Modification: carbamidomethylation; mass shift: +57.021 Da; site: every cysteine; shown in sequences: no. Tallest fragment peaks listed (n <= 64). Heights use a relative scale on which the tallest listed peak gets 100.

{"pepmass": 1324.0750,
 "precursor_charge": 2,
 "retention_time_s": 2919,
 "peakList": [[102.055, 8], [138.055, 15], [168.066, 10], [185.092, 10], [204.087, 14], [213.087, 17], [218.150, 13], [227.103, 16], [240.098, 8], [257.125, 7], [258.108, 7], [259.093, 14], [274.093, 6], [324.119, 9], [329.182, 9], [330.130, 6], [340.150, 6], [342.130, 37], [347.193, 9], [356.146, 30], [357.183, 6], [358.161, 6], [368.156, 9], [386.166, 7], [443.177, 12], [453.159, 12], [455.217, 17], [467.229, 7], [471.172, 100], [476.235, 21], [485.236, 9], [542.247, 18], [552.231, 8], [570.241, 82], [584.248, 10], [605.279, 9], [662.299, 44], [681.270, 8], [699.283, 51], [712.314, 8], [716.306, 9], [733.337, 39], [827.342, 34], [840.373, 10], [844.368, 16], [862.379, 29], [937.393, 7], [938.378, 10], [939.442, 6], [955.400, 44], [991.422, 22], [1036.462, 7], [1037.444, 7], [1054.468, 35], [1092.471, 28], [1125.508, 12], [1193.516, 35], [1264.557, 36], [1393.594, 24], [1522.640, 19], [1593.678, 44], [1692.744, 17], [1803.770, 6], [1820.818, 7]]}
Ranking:
1. DPEEVEQQVAEEATTEEAGEEEAK: very strong, 99%
Mods: none
Chemical formula: C107H167N27O51
Calculated mass: 2646.1304 Da
Matched intensity: 93%
Bond coverage: 21 of 23
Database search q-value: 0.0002
Observed mass: 2646.135 Da
Assignments:
  218.15 y2
  347.19 y3
  476.24 y4
  605.28 y5
  662.30 y6
  733.34 y7
  862.38 y8
  991.42 y9
  1092.47 y10
  1193.52 y11
  1264.56 y12
  1393.59 y13
  1522.64 y14
  1593.68 y15
  1692.74 y16
  1820.82 y17
  213.09 b2
  342.13 b3
  471.17 b4
  570.24 b5
  699.28 b6
  827.34 b7
  955.40 b8
  1054.47 b9
  1125.51 b10
  329.18 y3-H2O
  716.31 y7-NH3
  844.37 y8-H2O
  1803.77 y17-NH3
  324.12 b3-H2O
  453.16 b4-H2O
  552.23 b5-H2O
  681.27 b6-H2O
  937.39 b8-H2O
  938.38 b8-NH3
  1036.46 b9-H2O
  1037.44 b9-NH3
  185.09 a2
  443.18 a4
  542.25 a5
  227.10 int(PE)
  240.10 int(EQ-H2O)
  257.13 int(QQ)
  258.11 int(EQ)
  259.09 int(EE)
  330.13 int(AEE)
  340.15 int(EEV-H2O)
  356.15 int(PEE)
  358.16 int(EEV)
  368.16 int(EQQ-H2O)
  386.17 int(EQQ)
  455.22 int(PEEV)
  485.24 int(VEQQ)
  712.31 int(PEEVEQ)
  102.06 immonium E

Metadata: The sample is from Saccharomyces cerevisiae. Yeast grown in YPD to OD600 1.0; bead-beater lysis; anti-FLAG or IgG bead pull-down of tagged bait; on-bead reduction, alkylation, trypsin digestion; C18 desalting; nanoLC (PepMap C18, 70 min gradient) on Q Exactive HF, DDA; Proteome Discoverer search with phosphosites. Recorded for this sample: material: affinity-purified protein complexes from cell lysate; medium: YPD rich medium; time: grown to OD600 1.0; extract: anti-FLAG or IgG bead affinity purification, on-bead trypsin digest. For digestion, trypsin was used. Spectra from Q Exactive HF, fragmentation method HCD.